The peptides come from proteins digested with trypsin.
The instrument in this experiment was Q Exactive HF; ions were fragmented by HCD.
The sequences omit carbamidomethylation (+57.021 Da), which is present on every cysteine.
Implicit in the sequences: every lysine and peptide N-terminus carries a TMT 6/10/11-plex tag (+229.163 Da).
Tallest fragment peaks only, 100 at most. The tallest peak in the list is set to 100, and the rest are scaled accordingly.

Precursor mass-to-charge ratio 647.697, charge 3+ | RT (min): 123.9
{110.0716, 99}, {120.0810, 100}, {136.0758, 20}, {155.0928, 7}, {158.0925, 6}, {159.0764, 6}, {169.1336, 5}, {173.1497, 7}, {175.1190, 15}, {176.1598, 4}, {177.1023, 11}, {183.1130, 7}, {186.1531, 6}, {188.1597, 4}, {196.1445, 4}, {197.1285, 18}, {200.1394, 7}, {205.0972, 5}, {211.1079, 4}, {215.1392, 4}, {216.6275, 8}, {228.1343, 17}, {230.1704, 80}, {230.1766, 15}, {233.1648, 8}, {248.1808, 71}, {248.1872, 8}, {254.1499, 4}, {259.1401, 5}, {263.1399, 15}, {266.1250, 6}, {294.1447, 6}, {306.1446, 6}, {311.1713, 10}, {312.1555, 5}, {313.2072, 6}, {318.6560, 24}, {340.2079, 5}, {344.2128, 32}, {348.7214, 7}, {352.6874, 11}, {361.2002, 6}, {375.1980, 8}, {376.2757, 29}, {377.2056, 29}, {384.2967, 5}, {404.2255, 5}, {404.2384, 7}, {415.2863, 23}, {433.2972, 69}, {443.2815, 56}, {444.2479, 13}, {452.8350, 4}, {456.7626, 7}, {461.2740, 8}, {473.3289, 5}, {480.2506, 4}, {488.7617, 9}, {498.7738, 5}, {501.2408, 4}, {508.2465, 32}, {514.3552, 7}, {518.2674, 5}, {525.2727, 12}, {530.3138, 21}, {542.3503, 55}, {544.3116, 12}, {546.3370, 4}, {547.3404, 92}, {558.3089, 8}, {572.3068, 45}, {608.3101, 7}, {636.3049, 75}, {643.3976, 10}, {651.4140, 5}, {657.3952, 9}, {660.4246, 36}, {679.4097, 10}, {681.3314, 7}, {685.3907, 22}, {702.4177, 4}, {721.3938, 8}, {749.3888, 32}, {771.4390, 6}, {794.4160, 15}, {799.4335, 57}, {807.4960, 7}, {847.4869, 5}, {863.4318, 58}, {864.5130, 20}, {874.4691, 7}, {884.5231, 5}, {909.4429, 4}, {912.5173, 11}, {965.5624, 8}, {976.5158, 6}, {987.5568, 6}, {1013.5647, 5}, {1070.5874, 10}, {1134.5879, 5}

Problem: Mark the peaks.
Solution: 376.28 (y1) | 433.30 (y2) | 547.34 (y3) | 660.42 (y4) | 807.50 (y5) | 864.51 (y6) | 965.56 (y7) | 377.21 (b1) | 508.25 (b2) | 636.30 (b3) | 749.39 (b4) | 863.43 (b5) | 976.52 (b6) | 1134.59 (b8) | 415.29 (y2-18) | 530.31 (y3-17) | 643.40 (y4-17) | 847.49 (y6-17) | 444.25 (b2-64) | 572.31 (b3-64) | 685.39 (b4-64) | 799.43 (b5-64) | 912.52 (b6-64) | 1013.56 (b7-64) | 1070.59 (b8-64) | 480.25 (a2) | 608.31 (a3) | 721.39 (a4) | 306.14 (internal TGF) | 120.08 (imm. F) | 230.17 (tag ion)

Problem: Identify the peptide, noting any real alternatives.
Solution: M[Oxidation]MQINLTGFLNGK (98%)